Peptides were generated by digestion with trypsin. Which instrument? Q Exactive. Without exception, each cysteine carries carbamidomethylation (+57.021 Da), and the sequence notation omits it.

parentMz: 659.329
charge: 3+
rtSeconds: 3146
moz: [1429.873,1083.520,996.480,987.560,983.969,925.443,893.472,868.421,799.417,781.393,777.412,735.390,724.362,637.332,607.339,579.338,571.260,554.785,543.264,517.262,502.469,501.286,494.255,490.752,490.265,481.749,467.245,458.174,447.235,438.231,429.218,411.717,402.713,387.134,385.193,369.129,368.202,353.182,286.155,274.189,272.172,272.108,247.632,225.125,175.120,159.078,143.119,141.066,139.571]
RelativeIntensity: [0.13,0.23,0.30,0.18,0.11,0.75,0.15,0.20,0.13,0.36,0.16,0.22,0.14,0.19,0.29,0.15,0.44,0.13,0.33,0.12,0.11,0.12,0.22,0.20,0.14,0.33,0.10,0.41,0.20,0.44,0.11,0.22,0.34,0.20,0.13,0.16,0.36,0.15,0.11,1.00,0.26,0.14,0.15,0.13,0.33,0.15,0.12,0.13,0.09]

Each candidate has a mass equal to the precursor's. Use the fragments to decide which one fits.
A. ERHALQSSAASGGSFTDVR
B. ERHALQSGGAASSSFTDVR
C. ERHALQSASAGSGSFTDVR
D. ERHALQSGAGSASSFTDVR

(C)

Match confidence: 0.99
Peak assignments:
- y_1, 175.120
- y_2, 274.189
- y_4, 490.265
- y_5, 637.332
- y_6, 724.362
- y_7, 781.393
- y_8, 868.421
- y_9, 925.443
- y_10, 996.480
- y_11, 1083.520
- b_2, 286.155
- b_4, 494.255
- b_4++, 247.632
- b_5, 607.339
- b_6, 735.390
- b_6++, 368.202
- b_7++, 411.717
- b_8, 893.472
- b_8++, 447.235
- b_9++, 490.752
- b_11++, 554.785
- b_7-H2O++, 402.713
- b_8-H2O++, 438.231
- b_9-H2O++, 481.749
- b_10-H2O++, 517.262
- a_5, 579.338
- SA-H2O internal, 141.066
- SA internal, 159.078